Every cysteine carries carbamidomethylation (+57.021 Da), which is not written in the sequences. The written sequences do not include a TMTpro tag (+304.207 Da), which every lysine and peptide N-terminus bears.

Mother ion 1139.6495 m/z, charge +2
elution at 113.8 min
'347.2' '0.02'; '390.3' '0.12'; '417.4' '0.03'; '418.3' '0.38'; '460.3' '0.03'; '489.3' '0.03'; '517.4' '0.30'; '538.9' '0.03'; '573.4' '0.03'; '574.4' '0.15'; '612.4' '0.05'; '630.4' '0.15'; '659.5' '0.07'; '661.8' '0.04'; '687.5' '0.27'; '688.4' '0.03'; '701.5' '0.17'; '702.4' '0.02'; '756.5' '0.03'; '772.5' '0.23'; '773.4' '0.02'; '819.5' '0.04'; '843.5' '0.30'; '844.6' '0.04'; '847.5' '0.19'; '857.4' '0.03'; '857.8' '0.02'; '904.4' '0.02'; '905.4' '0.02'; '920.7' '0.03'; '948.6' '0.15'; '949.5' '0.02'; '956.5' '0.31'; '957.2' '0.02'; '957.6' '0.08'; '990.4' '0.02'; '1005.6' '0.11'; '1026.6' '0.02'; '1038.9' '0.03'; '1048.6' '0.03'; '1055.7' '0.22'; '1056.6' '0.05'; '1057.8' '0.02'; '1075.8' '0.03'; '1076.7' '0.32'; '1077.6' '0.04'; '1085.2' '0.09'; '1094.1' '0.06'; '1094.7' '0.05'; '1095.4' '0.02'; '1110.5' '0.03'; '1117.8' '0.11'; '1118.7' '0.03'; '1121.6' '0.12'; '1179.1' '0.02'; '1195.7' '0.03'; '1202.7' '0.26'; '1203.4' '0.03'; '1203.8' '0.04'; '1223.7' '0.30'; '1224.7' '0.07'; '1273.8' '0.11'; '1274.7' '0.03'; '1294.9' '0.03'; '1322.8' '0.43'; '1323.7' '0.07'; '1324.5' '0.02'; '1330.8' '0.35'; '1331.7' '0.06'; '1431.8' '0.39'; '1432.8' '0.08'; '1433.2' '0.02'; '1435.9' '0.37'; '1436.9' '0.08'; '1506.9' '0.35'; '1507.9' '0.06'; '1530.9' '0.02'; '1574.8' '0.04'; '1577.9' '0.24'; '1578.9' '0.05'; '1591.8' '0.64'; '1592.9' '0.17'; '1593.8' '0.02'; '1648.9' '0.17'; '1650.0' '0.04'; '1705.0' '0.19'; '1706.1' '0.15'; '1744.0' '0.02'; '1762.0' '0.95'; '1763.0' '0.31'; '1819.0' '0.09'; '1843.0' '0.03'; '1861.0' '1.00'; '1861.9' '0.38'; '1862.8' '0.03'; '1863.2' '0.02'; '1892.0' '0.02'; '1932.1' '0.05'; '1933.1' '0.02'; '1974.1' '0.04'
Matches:
1. IVGLCTGAFVLAAAGLLDGR 0.99
Mods: only the fixed ones | Elemental formula: C96[13C]7H173N25[15N]2O28S | Explained intensity: 89% | Cleavages seen: 17 of 19 | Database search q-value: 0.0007 | Measured neutral mass: 2277.284 Da
Annotation:
y3	347.2
a1	390.3
b1	418.3
y4	460.3
a2	489.3
b2	517.4
y5	573.4
b3	574.4
y6-H2O	612.4
y6	630.4
a4	659.5
b4	687.5
b4 isotope	688.4
y7	701.5
y7 isotope	702.4
y8	772.5
y8 isotope	773.4
a5	819.5
y9	843.5
y9 isotope	844.6
b5	847.5
a6	920.7
b6	948.6
b6 isotope	949.5
y10	956.5
b7	1005.6
a8	1048.6
y11	1055.7
y11 isotope	1056.6
b8	1076.7
b8 isotope	1077.6
a9	1195.7
y12	1202.7
b9	1223.7
b9 isotope	1224.7
y13	1273.8
y13 isotope	1274.7
a10	1294.9
b10	1322.8
b10 isotope	1323.7
y14	1330.8
y14 isotope	1331.7
y15	1431.8
y15 isotope	1432.8
b11	1435.9
b11 isotope	1436.9
b12	1506.9
b12 isotope	1507.9
y16-NH3	1574.8
b13	1577.9
b13 isotope	1578.9
y16	1591.8
y16 isotope	1592.9
b14	1648.9
b14 isotope	1650.0
y17	1705.0
y18-H2O	1744.0
y18	1762.0
y18 isotope	1763.0
b16	1819.0
y19-H2O	1843.0
y19	1861.0
y19 isotope	1861.9
b17	1932.1
b17 isotope	1933.1

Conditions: The sample was prepared from Streptomyces formicae. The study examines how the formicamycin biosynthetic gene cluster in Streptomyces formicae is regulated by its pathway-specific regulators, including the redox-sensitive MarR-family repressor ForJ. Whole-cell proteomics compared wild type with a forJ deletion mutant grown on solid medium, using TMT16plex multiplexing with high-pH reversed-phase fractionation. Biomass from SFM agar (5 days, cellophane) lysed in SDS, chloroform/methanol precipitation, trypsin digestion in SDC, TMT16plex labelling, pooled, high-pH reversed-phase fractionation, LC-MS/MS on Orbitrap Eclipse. The proteins underwent trypsin digestion. Run on Orbitrap Eclipse, fragmented with CID. Fragment m/z values are accurate only to about 0.5.